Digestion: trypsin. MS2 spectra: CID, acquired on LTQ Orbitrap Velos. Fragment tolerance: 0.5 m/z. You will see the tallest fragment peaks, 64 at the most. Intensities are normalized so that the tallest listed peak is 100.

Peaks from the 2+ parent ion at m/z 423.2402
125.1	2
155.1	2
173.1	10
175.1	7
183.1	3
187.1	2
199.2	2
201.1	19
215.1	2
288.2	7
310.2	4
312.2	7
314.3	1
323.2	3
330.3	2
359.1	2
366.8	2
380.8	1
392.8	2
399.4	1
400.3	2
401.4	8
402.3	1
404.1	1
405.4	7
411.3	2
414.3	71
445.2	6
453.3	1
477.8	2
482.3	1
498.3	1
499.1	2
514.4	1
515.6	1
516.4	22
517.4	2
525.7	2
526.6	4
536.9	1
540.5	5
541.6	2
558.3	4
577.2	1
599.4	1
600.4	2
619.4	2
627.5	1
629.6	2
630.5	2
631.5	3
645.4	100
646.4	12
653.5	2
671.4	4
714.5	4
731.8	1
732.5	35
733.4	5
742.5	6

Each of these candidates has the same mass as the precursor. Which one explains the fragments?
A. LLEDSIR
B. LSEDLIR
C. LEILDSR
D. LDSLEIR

LSEDLIR, labeled B. b and y ion matches: 8 for A, 13 for B, 4 for C and 6 for D.

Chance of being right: 0.98
Peak assignments:
173.1 → a2
175.1 → y1
183.1 → b2-H2O
201.1 → b2
288.2 → y2
312.2 → b3-H2O
323.2 → y5++
330.3 → b3
366.8 → y6++
401.4 → y3
402.3 → y3 iso1
414.3 → precursor-H2O++
445.2 → b4
516.4 → y4
517.4 → y4 iso1
558.3 → b5
645.4 → y5
646.4 → y5 iso1
671.4 → b6
714.5 → y6-H2O
732.5 → y6
733.4 → y6 iso1